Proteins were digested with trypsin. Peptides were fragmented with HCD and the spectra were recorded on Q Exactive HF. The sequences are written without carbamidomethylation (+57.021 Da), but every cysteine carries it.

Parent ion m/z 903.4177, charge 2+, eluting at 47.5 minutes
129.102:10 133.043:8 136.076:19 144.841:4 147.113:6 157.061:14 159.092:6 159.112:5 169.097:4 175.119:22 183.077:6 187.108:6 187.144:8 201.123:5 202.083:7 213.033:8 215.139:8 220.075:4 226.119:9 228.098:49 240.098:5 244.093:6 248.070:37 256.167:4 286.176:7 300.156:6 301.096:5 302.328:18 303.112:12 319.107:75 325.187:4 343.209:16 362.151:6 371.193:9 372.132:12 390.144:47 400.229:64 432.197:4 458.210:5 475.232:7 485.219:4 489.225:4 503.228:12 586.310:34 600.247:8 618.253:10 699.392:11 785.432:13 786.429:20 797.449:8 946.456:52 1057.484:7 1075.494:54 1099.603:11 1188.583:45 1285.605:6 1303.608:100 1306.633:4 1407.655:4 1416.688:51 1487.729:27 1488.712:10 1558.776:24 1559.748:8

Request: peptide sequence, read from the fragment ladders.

Given a precursor m/z of 903.4177 and a charge of 2+, the neutral mass equals 1804.821 Da.

Start at 19.018 (water plus a proton) and follow the y series from the C-terminus:
y1 175.119: +156.101 = R
y3 343.209: +168.090 = maybe A + P; order not shown
y4 400.229: +57.020 = G
y5 586.310: +186.081 = W
y6 699.392: +113.082 = L/I
y7 786.429: +87.037 = S
y8 946.456: +160.027 = C(+57.02)
y9 1075.494: +129.038 = E
y10 1188.583: +113.089 = L/I
y11 1303.608: +115.025 = D
y12 1416.688: +113.080 = L/I
y13 1487.729: +71.041 = A
y14 1558.776: +71.047 = A
Beyond the last y ion, up to the whole peptide (MH+): 247.05 = maybe C(+57.02) + S; order not shown

Stepping through the b ions from the N-terminus, beginning from a proton (1.007):
b2 248.070: +247.063 = maybe C(+57.02) + S; order not shown
b3 319.107: +71.037 = A
b4 390.144: +71.037 = A
b5 503.228: +113.084 = L/I
b6 618.253: +115.025 = D

From these steps alone: [247.063 Da]AALDLECSLWG[168.090 Da]R. Each L may be isoleucine.

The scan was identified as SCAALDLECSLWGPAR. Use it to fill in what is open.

247.063: SC(+57.02), 247.063 by calculation
168.090: PA, 168.090 by calculation
Whole peptide: calculated 1804.824 Da, measured 1804.821.

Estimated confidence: 99%
Ions assigned: 175.12 y1; 343.21 y3; 400.23 y4; 586.31 y5; 699.39 y6; 786.43 y7; 946.46 y8; 1075.49 y9; 1188.58 y10; 1303.61 y11; 1416.69 y12; 1487.73 y13; 1558.78 y14; 248.07 b2; 319.11 b3; 390.14 b4; 503.23 b5; 618.25 b6; 1057.48 y9-H2O; 1285.61 y11-H2O; 301.10 b3-H2O; 372.13 b4-H2O; 485.22 b5-H2O; 600.25 b6-H2O; 220.08 a2; 362.15 a4; 475.23 a5; 169.10 PA internal; 201.12 SL internal; 226.12 GPA internal; 256.17 AAL internal; 300.16 ALD internal; 303.11 CAA internal; 371.19 AALD internal; 133.04 imm(C(cam)); 159.09 imm(W)